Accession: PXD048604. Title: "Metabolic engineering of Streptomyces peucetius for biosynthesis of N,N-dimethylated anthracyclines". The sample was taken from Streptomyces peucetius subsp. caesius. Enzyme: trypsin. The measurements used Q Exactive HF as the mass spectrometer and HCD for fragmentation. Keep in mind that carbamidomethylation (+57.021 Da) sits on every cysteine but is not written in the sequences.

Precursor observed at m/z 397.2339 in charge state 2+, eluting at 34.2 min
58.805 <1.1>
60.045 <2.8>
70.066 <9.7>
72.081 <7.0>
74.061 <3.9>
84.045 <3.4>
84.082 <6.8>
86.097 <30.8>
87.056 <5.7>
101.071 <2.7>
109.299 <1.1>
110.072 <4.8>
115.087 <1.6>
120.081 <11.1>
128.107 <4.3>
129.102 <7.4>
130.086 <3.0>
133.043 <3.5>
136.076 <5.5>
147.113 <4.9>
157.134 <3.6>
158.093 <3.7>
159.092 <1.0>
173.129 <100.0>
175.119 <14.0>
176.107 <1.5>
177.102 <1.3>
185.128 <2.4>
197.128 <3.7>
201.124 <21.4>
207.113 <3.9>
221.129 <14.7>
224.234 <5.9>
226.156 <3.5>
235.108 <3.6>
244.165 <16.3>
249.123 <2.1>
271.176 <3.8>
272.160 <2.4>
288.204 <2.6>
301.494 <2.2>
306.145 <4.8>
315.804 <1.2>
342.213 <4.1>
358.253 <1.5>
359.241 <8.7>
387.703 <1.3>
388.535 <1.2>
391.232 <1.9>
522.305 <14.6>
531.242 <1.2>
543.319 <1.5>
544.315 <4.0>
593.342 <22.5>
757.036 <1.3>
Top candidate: SLAYALR
Match confidence: 99%
Precursor error: +4.9 ppm
Backbone bonds with an ion: 5 of 6
Taxon: Streptomyces peucetius
Measured neutral mass: 792.453 Da
Peak assignments: 173.129 is a2, 86.097 is immonium L/I, 593.342 is y5, 201.124 is b2, 244.165 is a3, 522.305 is y4, 175.119 is y1, 359.241 is y3, 136.076 is immonium Y, 306.145 is int AYA, 342.213 is y3-17, 207.113 is int AY-28, 271.176 is y2-17, 158.093 is y1-17, 157.134 is int LA-28, 235.108 is int AY, 60.045 is a1, 288.204 is y2, 272.160 is b3, 185.128 is int LA